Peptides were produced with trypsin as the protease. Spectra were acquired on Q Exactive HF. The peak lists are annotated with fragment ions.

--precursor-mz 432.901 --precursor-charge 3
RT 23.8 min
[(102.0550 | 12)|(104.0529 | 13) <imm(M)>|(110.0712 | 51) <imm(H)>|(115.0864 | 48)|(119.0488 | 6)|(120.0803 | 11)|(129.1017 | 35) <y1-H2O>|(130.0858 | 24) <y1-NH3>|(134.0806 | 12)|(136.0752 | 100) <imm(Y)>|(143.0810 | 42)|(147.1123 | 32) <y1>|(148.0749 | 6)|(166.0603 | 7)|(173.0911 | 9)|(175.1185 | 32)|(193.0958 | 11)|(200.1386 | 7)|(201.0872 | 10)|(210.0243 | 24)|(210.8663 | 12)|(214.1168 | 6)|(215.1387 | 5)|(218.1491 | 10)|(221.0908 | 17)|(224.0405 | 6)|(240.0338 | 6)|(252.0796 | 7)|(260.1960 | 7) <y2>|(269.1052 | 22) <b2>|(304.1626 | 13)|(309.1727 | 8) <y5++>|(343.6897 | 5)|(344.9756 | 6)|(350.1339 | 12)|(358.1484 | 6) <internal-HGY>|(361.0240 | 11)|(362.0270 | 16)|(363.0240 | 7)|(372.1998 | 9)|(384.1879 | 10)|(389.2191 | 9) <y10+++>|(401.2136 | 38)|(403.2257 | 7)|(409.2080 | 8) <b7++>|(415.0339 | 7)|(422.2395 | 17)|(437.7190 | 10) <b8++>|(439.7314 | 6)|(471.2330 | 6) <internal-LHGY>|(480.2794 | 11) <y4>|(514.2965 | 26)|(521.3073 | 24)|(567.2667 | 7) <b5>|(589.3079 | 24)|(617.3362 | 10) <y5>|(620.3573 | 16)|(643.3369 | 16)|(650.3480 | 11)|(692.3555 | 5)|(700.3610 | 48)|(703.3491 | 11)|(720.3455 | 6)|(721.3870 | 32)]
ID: MHQVALHGYIK
Posterior probability: 0.99
Modifications: none
Formula: C59H93N17O14S
Calculated mass: 1295.6809 Da
Cleavages seen: 8 of 10
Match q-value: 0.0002
Measured neutral mass: 1295.681 Da
Order taken from the database: Q3-A5
Further peaks fit a co-eluting peptide: YGELPER (2+, m/z 432.22): 175.1185 y1 | 221.0908 b2 | 304.1626 y2 | 350.1339 b3 | 401.2136 y3 | 514.2965 y4 | 643.3369 y5 | 700.3610 y6